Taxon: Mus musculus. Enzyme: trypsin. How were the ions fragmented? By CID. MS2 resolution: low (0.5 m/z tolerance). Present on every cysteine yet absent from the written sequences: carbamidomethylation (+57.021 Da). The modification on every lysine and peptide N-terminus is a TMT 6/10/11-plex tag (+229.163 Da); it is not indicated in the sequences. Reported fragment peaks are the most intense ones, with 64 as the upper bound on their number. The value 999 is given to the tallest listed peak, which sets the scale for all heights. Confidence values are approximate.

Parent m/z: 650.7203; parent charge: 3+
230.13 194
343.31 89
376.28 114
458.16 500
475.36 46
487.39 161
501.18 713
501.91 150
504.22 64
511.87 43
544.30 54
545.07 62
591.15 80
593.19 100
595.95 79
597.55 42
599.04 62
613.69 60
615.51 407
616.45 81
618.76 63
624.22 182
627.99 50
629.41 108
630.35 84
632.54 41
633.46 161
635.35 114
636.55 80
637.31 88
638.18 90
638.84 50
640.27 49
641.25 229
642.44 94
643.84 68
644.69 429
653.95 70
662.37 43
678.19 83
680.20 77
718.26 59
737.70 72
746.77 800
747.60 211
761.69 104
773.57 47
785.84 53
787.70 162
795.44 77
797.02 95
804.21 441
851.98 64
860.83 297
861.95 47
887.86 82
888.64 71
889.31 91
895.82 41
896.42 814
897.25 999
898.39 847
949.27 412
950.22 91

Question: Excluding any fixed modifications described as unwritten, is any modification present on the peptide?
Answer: The answer is no.

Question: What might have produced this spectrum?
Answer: IDSVKPSSSSQK
Match probability: 99%

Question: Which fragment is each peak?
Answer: 343.31 -> b1 | 376.28 -> y1 | 458.16 -> b2 | 475.36 -> y7++ | 501.18 -> b5++ | 504.22 -> y2 | 593.19 -> b7++ | 637.31 -> b8++ | 644.69 -> p-H2O+++ | 653.95 -> y8++ | 678.19 -> y4 | 746.77 -> y10++ | 787.70 -> b11++ | 804.21 -> y11++ | 949.27 -> y7 | 950.22 -> y7 13C

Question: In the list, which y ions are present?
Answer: y1, y2, y4, y7, y8, y10 and y11.

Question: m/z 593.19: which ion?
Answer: Assignment for m/z 593.19: b7++, i.e. the first 7 residues (IDSVKPS), charge 2+.

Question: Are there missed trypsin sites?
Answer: The peptide contains none.

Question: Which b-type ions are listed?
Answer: b1, b2, b5, b7, b8 and b11.